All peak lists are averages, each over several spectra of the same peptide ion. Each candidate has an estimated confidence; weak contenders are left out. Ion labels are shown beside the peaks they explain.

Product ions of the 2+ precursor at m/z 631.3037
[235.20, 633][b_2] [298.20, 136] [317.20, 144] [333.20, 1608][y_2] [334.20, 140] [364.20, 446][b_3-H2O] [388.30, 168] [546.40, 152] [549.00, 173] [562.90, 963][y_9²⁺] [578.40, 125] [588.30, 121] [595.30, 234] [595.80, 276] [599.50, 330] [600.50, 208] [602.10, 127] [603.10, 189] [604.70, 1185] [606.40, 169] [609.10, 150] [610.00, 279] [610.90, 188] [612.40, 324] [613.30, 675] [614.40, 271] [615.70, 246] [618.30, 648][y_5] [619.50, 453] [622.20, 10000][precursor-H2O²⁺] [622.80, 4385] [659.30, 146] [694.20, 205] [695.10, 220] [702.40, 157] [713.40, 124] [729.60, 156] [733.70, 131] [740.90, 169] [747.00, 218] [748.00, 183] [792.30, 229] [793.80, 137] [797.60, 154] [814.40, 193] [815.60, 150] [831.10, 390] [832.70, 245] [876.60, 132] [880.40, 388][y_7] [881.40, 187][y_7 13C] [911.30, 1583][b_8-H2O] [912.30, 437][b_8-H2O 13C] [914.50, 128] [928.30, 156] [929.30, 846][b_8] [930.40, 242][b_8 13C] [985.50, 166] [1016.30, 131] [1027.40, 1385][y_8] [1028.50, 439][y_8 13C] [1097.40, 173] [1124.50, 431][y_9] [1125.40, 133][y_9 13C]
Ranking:
#1 HPFFDGIDWK | secure
Elemental formula: C62H80N14O15 | Share of listed intensity explained: 58% | Cleavages seen: 5 of 9 | Protein match: Serine/threonine-protein kinase sck2 (sck2, Q10364) | Protein's organism: Schizosaccharomyces pombe

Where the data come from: Origin (species): Schizosaccharomyces pombe. Peptides were fragmented with CID. Fragment m/z values are accurate only to about 0.5.